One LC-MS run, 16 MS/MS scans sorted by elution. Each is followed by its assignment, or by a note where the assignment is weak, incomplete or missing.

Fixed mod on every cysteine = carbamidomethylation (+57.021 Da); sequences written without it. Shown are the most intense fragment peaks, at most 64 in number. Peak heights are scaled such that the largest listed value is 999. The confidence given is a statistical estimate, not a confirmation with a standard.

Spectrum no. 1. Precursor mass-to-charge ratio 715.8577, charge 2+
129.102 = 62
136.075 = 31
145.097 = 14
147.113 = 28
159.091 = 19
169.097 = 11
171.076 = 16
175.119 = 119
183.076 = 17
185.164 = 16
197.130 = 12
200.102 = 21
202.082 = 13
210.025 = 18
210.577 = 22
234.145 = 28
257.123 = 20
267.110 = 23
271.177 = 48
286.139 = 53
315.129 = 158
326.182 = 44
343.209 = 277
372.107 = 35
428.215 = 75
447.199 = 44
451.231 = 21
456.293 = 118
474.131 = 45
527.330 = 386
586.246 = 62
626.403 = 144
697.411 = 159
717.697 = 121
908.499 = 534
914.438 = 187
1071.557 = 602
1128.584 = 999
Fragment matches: 136.08 Imm-Y, 169.10 int PA, 175.12 y1, 202.08 b3, 326.18 y3-17, 343.21 y3, 456.29 y4, 527.33 y5, 626.40 y6, 908.50 y9, 1071.56 y10, 1128.58 y11
Candidate peptides:
1. GGSTGYD[Dehydrated]NAVALPAR: 85%
Share of listed intensity explained: 71% | Precursor neutral mass: 1429.701 Da

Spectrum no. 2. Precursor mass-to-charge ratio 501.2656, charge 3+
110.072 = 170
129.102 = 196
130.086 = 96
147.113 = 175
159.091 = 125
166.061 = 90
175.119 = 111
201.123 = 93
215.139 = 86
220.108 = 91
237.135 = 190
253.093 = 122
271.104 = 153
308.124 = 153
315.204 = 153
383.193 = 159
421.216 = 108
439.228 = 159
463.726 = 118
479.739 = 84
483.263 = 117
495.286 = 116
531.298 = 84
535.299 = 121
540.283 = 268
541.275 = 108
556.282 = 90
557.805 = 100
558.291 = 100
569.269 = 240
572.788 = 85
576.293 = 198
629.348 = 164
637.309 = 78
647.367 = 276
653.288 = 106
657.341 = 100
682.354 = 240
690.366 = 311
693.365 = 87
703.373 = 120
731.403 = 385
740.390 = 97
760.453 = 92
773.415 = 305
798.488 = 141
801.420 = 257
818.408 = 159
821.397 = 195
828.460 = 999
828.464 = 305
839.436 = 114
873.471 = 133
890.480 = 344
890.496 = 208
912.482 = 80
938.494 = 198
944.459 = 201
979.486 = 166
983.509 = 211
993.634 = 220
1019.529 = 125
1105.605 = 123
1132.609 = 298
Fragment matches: 110.07 Imm-H, 129.10 y1-18, 130.09 y1-17, 147.11 y1, 201.12 y2-17, 253.09 b2-18, 271.10 b2, 315.20 y3, 483.26 b4, 535.30 y5-18, 557.81 y10-18^2, 558.29 y10-17^2, 690.37 y6, 873.47 y8-17, 890.48 y8, 1019.53 y9, 1132.61 y10
Candidate peptides:
1. [Formyl]-NQVLESLHHTPAK: 85%
Share of listed intensity explained: 25% | Precursor neutral mass: 1500.775 Da

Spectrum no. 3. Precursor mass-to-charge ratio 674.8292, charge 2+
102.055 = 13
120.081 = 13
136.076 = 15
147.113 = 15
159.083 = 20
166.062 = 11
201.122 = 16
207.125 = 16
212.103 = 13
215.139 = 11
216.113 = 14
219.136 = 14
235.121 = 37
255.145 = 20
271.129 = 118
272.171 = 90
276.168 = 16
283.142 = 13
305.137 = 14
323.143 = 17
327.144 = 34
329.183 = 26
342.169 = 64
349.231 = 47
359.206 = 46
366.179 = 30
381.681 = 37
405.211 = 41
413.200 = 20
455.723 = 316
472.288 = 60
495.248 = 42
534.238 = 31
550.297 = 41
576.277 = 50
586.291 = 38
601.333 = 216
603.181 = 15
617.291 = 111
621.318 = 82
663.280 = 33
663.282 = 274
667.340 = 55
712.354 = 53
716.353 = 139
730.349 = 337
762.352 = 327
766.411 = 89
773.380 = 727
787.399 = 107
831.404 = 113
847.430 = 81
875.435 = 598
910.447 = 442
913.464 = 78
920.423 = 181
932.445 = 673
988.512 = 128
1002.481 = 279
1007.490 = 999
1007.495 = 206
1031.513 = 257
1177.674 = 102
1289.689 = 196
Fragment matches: 102.06 Imm-E, 271.13 b2, 342.17 b3, 359.21 y3, 455.72 y8^2, 472.29 y4, 495.25 y9-18^2, 576.28 b5, 601.33 y5, 716.35 y6, 773.38 y7, 910.45 y8, 1007.49 y9
Candidate peptides:
1. [Formyl]-LEAPHGDELPSR: 80%
2. [Formyl]-LEAPHGDELSPR: 5%
These differ by one swap of neighbours.
Precursor neutral mass: 1347.644 Da

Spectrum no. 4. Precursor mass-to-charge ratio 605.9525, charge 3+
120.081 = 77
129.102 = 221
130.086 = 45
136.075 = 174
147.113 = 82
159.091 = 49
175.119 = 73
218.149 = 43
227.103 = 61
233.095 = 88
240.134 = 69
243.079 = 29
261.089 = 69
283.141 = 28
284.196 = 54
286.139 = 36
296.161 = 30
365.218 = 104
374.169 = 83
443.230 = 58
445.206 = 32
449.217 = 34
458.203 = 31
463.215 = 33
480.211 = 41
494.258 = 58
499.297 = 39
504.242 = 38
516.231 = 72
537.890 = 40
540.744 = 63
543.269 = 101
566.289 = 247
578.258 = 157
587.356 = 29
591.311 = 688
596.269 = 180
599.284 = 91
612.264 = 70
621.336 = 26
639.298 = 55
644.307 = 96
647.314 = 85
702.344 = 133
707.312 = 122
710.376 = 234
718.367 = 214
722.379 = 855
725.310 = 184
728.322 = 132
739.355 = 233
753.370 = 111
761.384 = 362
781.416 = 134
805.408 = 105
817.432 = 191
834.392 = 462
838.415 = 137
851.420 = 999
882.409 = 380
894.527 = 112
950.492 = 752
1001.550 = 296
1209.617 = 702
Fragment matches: 120.08 Imm-F, 129.10 y1-18, 130.09 y1-17, 136.08 Imm-Y, 147.11 y1, 218.15 y2, 296.16 y5^2, 365.22 y3, 374.17 int PEF, 445.21 int PEFA, 449.22 b3-18, 494.26 y4, 516.23 int KEEE, 578.26 b4-18, 591.31 y5, 596.27 b4, 702.34 y6-18, 725.31 b5, 739.36 y12^2, 834.39 y7
Candidate peptides:
1. [Formyl]-FYKEEEKNEPEFAK: 90%
Share of listed intensity explained: 29% | Precursor neutral mass: 1814.836 Da

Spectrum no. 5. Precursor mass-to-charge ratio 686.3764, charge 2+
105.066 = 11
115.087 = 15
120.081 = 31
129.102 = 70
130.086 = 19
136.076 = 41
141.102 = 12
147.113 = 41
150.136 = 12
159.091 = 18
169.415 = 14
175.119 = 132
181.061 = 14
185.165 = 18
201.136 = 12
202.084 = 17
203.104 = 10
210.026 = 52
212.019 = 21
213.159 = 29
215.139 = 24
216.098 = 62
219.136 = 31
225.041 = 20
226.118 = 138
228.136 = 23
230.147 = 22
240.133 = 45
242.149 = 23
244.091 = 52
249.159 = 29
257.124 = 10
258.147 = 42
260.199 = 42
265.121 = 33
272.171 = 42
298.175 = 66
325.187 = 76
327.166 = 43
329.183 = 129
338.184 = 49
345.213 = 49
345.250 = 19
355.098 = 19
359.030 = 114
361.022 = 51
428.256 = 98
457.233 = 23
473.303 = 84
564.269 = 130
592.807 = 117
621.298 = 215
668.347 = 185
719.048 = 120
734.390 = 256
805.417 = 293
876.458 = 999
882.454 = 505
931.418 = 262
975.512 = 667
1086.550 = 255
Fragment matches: 136.08 Imm-Y, 175.12 y1, 226.12 int PQ, 228.14 int QV, 242.15 int VAA, 325.19 int PQV, 338.18 y2, 564.27 y4, 621.30 y5, 734.39 y6, 805.42 y7, 876.46 y8, 975.51 y9, 1086.55 y10-17
Candidate peptides:
1. VAPQVAALGPEYR isolated at M+1: 99%
Share of listed intensity explained: 54% | Precursor neutral mass: 1370.738 Da (M+1 peak)

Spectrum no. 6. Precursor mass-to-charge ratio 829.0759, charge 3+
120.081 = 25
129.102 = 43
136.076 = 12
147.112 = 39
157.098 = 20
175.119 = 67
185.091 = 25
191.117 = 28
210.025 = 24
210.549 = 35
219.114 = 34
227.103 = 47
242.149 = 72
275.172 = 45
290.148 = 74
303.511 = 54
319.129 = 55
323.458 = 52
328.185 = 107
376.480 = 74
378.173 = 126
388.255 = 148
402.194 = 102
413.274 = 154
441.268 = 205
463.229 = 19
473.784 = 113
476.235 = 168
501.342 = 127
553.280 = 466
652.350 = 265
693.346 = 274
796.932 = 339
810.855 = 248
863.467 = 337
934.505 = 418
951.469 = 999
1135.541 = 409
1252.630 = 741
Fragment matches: 120.08 Imm-F, 175.12 y1, 191.12 a2, 219.11 b2, 242.15 int VAA, 290.15 b3, 476.24 y9^2, 553.28 y5, 652.35 y6, 951.47 y9, 1135.54 y11
Candidate peptides:
1. AFAACKPVAAFTGGPSPSDVPSGHR isolated at M+1: 90%
Share of listed intensity explained: 40% | Precursor neutral mass: 2484.206 Da (M+1 peak)

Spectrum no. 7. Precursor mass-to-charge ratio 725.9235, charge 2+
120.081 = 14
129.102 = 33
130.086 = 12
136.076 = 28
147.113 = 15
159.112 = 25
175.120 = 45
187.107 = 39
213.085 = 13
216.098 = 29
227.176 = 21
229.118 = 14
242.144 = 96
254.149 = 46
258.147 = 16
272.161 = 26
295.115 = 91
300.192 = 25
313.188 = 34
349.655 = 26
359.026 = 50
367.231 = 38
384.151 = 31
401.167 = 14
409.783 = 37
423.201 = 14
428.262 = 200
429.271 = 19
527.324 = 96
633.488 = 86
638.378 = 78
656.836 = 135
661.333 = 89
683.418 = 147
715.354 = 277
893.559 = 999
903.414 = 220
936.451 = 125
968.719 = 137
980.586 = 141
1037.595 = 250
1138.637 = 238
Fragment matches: 175.12 y1, 216.10 int NT, 254.15 int PVG, 313.19 b3, 367.23 int PIK[Formyl], 428.26 y4, 527.32 y5, 683.42 y6, 893.56 y8, 980.59 y9, 1037.60 y10, 1138.64 y11
Candidate peptides:
1. VVNTGSPIK[Formyl]VPVGR: 90%
Share of listed intensity explained: 56% | Precursor neutral mass: 1449.832 Da

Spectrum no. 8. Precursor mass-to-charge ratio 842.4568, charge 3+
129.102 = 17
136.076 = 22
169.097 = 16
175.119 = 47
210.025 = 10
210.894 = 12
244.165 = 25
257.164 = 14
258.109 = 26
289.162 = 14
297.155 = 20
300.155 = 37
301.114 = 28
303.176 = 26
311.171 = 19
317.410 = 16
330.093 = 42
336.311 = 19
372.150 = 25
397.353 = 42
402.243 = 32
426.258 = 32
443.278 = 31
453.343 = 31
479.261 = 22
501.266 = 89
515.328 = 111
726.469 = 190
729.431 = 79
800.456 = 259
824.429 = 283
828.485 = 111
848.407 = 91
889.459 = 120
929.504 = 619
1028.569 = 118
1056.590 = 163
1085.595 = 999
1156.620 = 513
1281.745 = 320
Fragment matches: 169.10 int AP, 175.12 y1, 300.16 int IAD, 301.11 int ADN, 303.18 y2, 372.15 int ADNA, 402.24 y3, 515.33 y4, 800.46 y7, 824.43 b7-17, 929.50 y8, 1028.57 y9, 1085.60 y10, 1156.62 y11
Candidate peptides:
1. SLRAPCRLIADNAGVEGEVIVQR isolated at M+2: 90%
Share of listed intensity explained: 66% | Precursor neutral mass: 2524.349 Da (M+2 peak)

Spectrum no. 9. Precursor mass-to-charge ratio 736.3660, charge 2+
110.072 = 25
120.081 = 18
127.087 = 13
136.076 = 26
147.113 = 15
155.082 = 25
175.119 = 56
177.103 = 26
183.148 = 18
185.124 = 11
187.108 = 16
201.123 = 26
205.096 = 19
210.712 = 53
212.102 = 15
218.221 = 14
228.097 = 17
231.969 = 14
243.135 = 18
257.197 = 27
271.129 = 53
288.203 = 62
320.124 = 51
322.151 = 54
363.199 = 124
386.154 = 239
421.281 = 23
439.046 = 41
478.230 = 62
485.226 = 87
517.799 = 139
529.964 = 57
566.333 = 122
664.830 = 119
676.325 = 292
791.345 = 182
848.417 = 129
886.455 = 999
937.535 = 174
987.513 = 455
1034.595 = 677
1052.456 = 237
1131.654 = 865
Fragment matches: 175.12 y1, 201.12 int VT, 243.14 a2, 271.13 b2, 363.20 y3, 386.15 b3, 478.23 y4, 485.23 b4, 676.33 y6, 886.46 y8, 987.51 y9
Candidate peptides:
1. [Formyl]-IEDVTPIPTDSTR: 90%
Share of listed intensity explained: 42% | Precursor neutral mass: 1470.717 Da

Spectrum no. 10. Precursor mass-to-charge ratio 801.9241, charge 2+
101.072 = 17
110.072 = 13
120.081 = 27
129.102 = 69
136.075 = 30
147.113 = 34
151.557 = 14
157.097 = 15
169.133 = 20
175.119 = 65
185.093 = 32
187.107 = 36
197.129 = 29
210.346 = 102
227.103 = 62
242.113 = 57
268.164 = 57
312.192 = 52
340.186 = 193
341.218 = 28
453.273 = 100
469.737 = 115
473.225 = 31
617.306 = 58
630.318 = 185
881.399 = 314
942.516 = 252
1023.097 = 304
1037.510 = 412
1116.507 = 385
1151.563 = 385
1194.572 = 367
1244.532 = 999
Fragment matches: 129.10 y1-18, 147.11 y1, 227.10 b2, 312.19 a3, 340.19 b3, 453.27 b4
Candidate peptides:
1. [Formyl]-TPLIISGMSDKPSTK: 35%
Precursor neutral mass: 1601.834 Da

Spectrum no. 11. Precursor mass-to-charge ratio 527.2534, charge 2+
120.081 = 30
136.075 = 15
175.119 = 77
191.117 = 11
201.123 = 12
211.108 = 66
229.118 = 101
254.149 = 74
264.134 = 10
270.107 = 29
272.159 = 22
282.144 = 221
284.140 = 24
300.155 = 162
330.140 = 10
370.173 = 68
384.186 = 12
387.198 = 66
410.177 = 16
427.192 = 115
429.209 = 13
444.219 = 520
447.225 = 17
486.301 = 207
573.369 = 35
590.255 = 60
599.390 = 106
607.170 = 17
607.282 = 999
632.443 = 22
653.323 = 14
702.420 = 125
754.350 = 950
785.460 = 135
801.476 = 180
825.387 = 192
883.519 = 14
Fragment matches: 120.08 Imm-F, 136.08 Imm-Y, 175.12 y1, 201.12 a2, 211.11 b2-18, 229.12 b2, 270.11 int GPD, 272.16 a3, 282.14 b3-18, 300.16 b3, 370.17 y3-17, 387.20 y3, 427.19 y4-17, 429.21 b4-18, 444.22 y4, 447.23 b4, 590.26 y5-17, 607.28 y5, 754.35 y6, 825.39 y7
Candidate peptides:
1. [Formyl]-LSAFYGPDR: 90%
Share of listed intensity explained: 79% | Precursor neutral mass: 1052.492 Da

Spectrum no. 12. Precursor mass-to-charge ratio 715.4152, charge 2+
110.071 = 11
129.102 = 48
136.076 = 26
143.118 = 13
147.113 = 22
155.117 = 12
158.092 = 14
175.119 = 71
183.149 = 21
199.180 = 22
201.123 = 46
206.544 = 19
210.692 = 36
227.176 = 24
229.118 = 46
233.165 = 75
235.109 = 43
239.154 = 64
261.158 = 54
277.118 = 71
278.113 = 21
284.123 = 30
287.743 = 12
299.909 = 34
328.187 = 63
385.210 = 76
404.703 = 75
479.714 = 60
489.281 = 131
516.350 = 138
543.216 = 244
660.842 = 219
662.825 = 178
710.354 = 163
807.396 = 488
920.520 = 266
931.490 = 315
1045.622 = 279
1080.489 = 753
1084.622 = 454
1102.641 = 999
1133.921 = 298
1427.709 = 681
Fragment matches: 129.10 y1-18, 147.11 y1, 201.12 a2, 229.12 b2, 328.19 b3, 385.21 b4, 516.35 y4, 1045.62 y9, 1102.64 y10
Candidate peptides:
1. [Formyl]-SIVGTSLEVIQKK: 40%
Precursor neutral mass: 1428.816 Da

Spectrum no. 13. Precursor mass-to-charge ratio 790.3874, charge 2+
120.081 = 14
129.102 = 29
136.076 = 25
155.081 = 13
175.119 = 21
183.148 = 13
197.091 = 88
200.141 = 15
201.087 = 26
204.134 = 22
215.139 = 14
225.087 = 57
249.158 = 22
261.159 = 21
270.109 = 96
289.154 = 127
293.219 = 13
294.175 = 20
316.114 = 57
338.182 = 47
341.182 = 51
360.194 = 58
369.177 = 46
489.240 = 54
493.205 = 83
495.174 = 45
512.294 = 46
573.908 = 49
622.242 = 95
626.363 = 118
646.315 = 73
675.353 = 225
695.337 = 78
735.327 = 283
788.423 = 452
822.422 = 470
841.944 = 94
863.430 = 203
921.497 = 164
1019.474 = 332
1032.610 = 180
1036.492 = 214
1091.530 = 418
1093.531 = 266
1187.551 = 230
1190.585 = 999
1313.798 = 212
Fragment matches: 120.08 Imm-F, 129.10 y1-18, 204.13 y2, 261.16 a2, 289.15 b2, 316.11 int AED, 360.19 b3, 489.24 b4, 493.21 y4, 622.24 y5, 646.32 y11^2, 735.33 y6, 863.43 y7, 1091.53 y9
Candidate peptides:
1. [Formyl]-FIAEDIKIECEGK: 85%
Share of listed intensity explained: 24% | Precursor neutral mass: 1578.760 Da

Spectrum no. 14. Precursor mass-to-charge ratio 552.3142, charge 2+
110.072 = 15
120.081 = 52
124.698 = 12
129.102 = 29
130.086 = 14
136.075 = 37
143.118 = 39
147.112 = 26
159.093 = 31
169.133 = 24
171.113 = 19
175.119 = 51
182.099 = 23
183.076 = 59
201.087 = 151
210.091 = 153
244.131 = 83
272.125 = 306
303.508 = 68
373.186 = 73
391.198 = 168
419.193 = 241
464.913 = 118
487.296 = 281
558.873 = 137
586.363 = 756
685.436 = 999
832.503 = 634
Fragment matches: 120.08 Imm-F, 143.12 int VA-28, 171.11 int VA, 175.12 y1, 183.08 b2-18, 201.09 b2, 244.13 a3, 272.13 b3, 391.20 a4, 419.19 b4, 487.30 y4, 586.36 y5, 685.44 y6, 832.50 y7
Candidate peptides:
1. [Formyl]-TAAFVVALQR: 90%
Share of listed intensity explained: 83% | Precursor neutral mass: 1102.614 Da

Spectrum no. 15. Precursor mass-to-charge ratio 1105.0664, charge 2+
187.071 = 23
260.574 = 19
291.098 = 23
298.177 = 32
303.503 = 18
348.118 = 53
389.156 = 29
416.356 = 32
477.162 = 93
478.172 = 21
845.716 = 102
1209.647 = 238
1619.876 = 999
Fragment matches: 187.07 int GE, 291.10 b2, 298.18 int LPS, 348.12 b3, 477.16 b4, 1209.65 y11, 1619.88 y15
Candidate peptides:
1. [Formyl]-FDGELPSILSALEVQGHNVR: 35%
Precursor neutral mass: 2208.118 Da

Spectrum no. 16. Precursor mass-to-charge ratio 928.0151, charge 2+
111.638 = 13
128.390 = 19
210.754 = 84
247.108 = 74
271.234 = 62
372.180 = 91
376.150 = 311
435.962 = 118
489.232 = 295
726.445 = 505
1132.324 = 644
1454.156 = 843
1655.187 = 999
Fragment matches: 247.11 b2, 376.15 b3, 489.23 b4, 726.45 y7
Candidate peptides:
1. [Formyl]-FAELEELAVVPILQAGK: 40%
Precursor neutral mass: 1854.016 Da

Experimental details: Derived from Chlamydomonas reinhardtii. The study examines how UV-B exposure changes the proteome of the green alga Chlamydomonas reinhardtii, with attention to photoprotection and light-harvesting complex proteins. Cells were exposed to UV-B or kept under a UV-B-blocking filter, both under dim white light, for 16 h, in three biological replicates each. Cells disrupted with glass beads; membrane-enriched pellet solubilized in SDS/Laemmli, stacked in NuPAGE gel, in-gel trypsin digestion; nanoLC-MS/MS on a C18 column with 120-min gradient, Q Exactive HF, label-free. The sample: material: cells, membrane-enriched pellet; treatment: UV-B; time: 16 h; medium: High Salt Medium. The proteins were cleaved with trypsin. MS instrument: Q Exactive HF.